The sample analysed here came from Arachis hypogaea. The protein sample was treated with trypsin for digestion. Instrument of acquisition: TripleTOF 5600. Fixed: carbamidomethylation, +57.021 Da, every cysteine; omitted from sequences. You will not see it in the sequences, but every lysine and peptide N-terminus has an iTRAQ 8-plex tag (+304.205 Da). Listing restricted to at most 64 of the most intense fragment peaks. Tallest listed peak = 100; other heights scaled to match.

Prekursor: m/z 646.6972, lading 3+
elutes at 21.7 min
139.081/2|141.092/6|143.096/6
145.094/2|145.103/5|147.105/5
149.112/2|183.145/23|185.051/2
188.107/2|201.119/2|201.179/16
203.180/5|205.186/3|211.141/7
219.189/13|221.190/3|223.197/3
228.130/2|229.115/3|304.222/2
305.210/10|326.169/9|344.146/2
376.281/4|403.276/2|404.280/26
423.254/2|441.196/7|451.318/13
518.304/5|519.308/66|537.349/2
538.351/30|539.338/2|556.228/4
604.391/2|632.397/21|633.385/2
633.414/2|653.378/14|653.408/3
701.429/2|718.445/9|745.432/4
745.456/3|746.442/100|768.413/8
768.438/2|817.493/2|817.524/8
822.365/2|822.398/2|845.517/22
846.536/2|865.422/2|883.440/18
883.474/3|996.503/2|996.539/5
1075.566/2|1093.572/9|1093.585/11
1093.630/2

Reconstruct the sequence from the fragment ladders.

The neutral mass of the precursor (m/z 646.6972, 3+) is 1937.070 Da.

y series, C-terminal residue first, counted from water plus a proton (19.018):
y1 451.318: +432.300 = K(+304.21)
y2 538.351: +87.033 = S
y3 653.378: +115.027 = a gap consistent with D
y4 768.413: +115.035 = D
y5 883.440: +115.027 = D
y7 1093.572: +210.132 = a gap that fits L/I + P (order open)
Gap between the last y ion and the whole peptide (MH+): 844.51 = residues not identified by this step

In the b series, reading runs from the N-terminus and begins at a proton (1.007):
b1 404.280: +403.273 = V with the terminal +304.21
b2 519.308: +115.028 = D
b3 632.397: +113.089 = L/I
b4 746.442: +114.045 = N
b5 845.517: +99.075 = V

That gives VDLNV(210.132 Da)DD(115.027 Da)SK; these steps do not settle the rest. Leu and Ile weigh the same, so both are written L.

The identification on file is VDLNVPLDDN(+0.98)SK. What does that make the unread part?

210.132 = PL (calculated 210.137)
115.027 = N(+0.98) (calculated 115.027)
The whole peptide comes to 1937.057 Da, against 1937.070 measured.

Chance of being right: 99%
Marked peaks:
int(PLD)	326.169
int(LDD)	344.146
a1	376.281
b1	404.280
int(PLDD)	441.196
y1	451.318
b2	519.308
y2	538.351
int(PLDDN(+0.98))	556.228
a3	604.391
b3	632.397
y3	653.378
a4	718.445
b4	746.442
y4	768.413
b5	845.517
y5-H2O	865.422
y5	883.440
y6	996.503
y7-H2O	1075.566
y7	1093.572